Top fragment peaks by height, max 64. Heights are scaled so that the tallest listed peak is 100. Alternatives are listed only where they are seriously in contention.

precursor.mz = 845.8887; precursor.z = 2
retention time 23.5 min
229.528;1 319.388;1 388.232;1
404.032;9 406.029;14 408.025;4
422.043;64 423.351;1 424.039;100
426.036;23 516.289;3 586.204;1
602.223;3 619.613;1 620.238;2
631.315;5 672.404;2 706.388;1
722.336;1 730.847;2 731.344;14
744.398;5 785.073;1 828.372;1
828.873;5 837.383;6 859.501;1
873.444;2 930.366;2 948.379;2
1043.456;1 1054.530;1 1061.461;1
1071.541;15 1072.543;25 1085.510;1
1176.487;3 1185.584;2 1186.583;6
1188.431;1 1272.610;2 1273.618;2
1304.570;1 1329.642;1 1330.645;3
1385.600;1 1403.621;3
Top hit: TEMGSNPTELDQVNR
ID confidence: 0.99
Other candidates: none found
Calculated mass: 1689.7628 Da
Mass error: +0.0 ppm
Bond coverage: 10 of 14
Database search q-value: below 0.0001
Source protein: Chaperone protein ClpB (clpB, Q99VB5)
Measured neutral mass: 1689.763 Da
Residues whose order the peaks leave open: T1-E2, P7-T8, V13-R15
Peak identities:
388.232,y3
516.289,y4
602.223,b6-18
620.238,b6
631.315,y5
722.336,y13-17(2+)
730.847,y13(2+)
744.398,y6
837.383,precursor-17(2+)
873.444,y7
930.366,b9-17
1054.530,y9-17
1071.541,y9
1185.584,y10
1272.610,y11
1273.618,y11 M+1
1329.642,y12
1385.600,b13-17

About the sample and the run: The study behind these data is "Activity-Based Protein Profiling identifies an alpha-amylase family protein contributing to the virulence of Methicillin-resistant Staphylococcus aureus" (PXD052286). Organism of origin: Staphylococcus aureus. Sample conditions: strain: USA300 JE2; material: cells; medium: tryptic soy agar with 100 mM MgCl2; time: 24 h growth; extract: streptavidin enrichment of probe-labelled proteins. Proteolysis was carried out with trypsin. The fragmentation method was CID, and the measurements were made on LTQ Orbitrap.